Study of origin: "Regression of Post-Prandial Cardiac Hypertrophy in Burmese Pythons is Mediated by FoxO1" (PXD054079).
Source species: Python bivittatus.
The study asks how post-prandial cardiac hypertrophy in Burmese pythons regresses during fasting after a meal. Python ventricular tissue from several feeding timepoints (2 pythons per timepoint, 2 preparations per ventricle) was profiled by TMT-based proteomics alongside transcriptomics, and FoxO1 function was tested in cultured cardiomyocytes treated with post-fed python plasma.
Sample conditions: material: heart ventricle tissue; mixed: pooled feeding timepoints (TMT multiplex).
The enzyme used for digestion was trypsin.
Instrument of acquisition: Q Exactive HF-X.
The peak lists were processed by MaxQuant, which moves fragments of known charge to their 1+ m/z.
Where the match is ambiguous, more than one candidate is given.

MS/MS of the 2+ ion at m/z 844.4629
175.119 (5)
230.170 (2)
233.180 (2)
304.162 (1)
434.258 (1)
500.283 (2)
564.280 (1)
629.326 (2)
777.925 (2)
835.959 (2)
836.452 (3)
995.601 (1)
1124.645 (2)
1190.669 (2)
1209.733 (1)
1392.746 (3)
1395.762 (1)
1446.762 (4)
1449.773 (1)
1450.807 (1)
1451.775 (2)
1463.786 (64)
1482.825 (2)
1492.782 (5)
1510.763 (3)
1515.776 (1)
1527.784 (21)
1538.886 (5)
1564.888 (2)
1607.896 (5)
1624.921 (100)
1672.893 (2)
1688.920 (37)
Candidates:
#1 [TMTpro]-EK[TMTpro]EELM[Oxidation]ER - probable
Modified residues: a TMTpro tag on the N-terminus, a TMTpro tag on K2 and oxidation on M6
Elemental formula: C59[13C]14H124N14[15N]4O24S
Theoretical neutral mass: 1686.9108 Da
Error: +0.3 ppm
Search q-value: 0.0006
Protein match: Radixin isoform X1 (RDX, A0A9F2QYL4)
Species: Python bivittatus
Residues the ladder does not order: K2-E3, L5-M6
Peaks accounted for:
175.119 → y1
1124.645 → b4
500.283 → y4-CH4SO
629.326 → y5-CH4SO
1190.669 → y7-CH4SO
564.280 → y4
434.258 → b1
304.162 → y2
995.601 → b3